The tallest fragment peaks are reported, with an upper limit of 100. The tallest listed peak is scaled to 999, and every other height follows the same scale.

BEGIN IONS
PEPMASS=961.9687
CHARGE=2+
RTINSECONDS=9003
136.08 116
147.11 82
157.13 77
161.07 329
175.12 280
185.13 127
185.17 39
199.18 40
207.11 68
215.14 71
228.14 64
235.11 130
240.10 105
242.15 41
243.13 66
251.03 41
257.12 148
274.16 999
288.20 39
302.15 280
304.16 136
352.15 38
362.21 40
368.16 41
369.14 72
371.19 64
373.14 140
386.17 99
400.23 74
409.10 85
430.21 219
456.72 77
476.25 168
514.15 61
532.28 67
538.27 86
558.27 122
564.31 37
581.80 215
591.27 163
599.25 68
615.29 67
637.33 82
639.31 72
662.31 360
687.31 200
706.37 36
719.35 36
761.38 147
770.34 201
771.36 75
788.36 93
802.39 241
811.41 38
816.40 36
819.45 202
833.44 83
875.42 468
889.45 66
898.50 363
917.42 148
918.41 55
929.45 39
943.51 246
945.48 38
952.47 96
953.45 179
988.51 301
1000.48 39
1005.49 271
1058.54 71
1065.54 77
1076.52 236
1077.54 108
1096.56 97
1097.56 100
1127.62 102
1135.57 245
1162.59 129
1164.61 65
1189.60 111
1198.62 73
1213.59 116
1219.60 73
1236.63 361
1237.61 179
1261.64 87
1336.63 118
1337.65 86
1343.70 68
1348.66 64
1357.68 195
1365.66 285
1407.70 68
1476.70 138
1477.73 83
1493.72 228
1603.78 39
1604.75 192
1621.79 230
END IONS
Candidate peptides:
#1 [Carbamidomethyl]-MIQQETFLNVADNSGAK - likely, 65%
#2 M[Carbamidomethyl]IQQETFLNVADNSGAK - unlikely, 5%
These differ only in where the modification sits.
Precursor neutral mass: 1921.923 Da
Peak identities (first sequence): 274.16 a2, 875.42 y9, 1236.63 y12, 662.31 y7, 161.07 a1, 988.51 y10, 1365.66 y13, 302.15 b2, 1135.57 y11, 802.39 y15-H2O^2, 1621.79 y15, 1493.72 y14, 430.21 b3, 770.34 b6-H2O, 687.31 b5, 1604.75 y15-NH3, 953.45 p-NH3^2, 476.25 y5, 591.27 y6, 257.12 int. QQ, 917.42 b7-H2O, 761.38 y8, 1476.70 y14-NH3, 558.27 b4, 386.17 int. QQE, 788.36 b6, 1261.64 b10, 147.11 y1, 1219.60 y12-NH3, 1348.66 y13-NH3, 228.14 int. LN, 918.41 b7-NH3, 368.16 int. QQE-H2O, 242.15 int. IQ, 362.21 y4, 1603.78 y15-H2O, 811.41 y15^2

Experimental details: Experimental condition: organism: Synechococcus; treatment: cyanophage infection. Digestion enzyme: trypsin. Peptides were fragmented with HCD and the spectra were recorded on Q Exactive.